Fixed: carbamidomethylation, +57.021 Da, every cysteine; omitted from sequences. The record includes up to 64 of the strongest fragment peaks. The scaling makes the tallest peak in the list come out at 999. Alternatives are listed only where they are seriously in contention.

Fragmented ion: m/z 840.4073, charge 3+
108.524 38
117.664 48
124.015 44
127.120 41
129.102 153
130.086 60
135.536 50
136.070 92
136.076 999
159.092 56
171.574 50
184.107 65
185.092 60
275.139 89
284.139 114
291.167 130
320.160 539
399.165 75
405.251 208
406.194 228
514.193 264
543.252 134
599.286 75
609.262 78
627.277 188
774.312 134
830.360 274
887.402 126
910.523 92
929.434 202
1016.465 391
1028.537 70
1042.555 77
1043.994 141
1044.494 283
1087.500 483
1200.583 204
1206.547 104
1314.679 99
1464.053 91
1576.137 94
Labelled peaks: 136.08 = Y immonium, 320.16 = b_3, 1087.50 = y_11, 1016.47 = y_10, 1044.49 = y_19++ iso1, 830.36 = y_8, 514.19 = int PWDD, 406.19 = y_4, 1200.58 = y_12, 929.43 = y_9, 627.28 = int PWDDI, 129.10 = a_2, 1043.99 = y_19++, 774.31 = int PWDDIM[+15.9949], 543.25 = y_5, 291.17 = y_3, 284.14 = int PW, 1206.55 = b_10, 399.17 = int PWD, 130.09 = y_1-NH3, 159.09 = W immonium
Match: VGYLPWDDIM[+15.9949]LLASVSAEHN[+0.9840]GSK (confidence 0.70); VGYLPW[+15.9949]DDIMLLASVSAEHN[+0.9840]GSK (confidence 0.30)
Positional isomers that this scan does not fully resolve.
Observed mass: 2518.200 Da

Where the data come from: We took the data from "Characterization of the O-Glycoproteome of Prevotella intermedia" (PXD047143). The sample was obtained from Prevotella intermedia ATCC 25611 = DSM 20706. Sample details: strain: ATCC 25611. Cleaved with trypsin. The peptides were measured on Orbitrap Fusion Lumos.